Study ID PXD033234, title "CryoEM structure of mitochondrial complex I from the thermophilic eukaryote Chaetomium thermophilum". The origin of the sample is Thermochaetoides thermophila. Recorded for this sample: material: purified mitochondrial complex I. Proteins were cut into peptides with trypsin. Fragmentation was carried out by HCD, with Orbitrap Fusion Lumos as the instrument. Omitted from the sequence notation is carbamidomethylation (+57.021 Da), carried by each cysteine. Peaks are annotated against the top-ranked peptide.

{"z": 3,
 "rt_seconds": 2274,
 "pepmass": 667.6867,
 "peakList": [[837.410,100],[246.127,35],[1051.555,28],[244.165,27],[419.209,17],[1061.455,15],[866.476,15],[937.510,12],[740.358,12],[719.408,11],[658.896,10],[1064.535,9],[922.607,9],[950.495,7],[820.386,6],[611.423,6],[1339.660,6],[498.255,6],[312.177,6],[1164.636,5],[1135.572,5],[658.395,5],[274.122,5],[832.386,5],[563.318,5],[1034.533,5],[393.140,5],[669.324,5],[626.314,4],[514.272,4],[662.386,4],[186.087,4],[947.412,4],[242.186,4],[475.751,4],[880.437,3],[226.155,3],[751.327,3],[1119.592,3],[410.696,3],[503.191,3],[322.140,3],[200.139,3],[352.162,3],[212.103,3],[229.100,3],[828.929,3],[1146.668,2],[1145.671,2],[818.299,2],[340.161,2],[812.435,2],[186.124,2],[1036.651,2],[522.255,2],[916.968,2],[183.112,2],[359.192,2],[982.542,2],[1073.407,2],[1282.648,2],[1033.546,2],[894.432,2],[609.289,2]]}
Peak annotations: y6 = 837.410, b10 = 1051.555, y6++ = 419.209, b8 = 866.476, b9 = 937.510, y5 = 740.358, b7 = 719.408, y8 = 1064.535, y7 = 950.495, y6-NH3 = 820.386, y11 = 1339.660, y3 = 498.255, y2 = 312.177, b11 = 1164.636, y9 = 1135.572, b5 = 563.318, b10-NH3 = 1034.533, y4 = 626.314, b6 = 662.386, internal-AN = 186.087, b2 = 242.186, y7++ = 475.751, y15++ = 880.437, y6-NH3++ = 410.696, internal-TGY = 322.140, internal-PN = 212.103, internal-PNQ = 340.161, y10 = 1282.648, b10-H2O = 1033.546, y4-NH3 = 609.289
Peptide: KLTGYVGFANLPNQWHR
Match confidence: 99%
Alternative assignments: none in contention
PTMs: none
Formula: C93H137N27O23
Cleavages seen: 12 of 16
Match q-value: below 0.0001
Residues whose order the peaks leave open: K1-L2, T3-Y5, H16-R17
Likely interfering peptide: CINDYFYDPK, 2+, precursor 667.79. Ions: y2 = 244.165, b2 = 274.122, y3 = 359.192, b4 = 503.191, y4 = 522.255, y5 = 669.324, y6 = 832.386, y7 = 947.412, y8 = 1061.455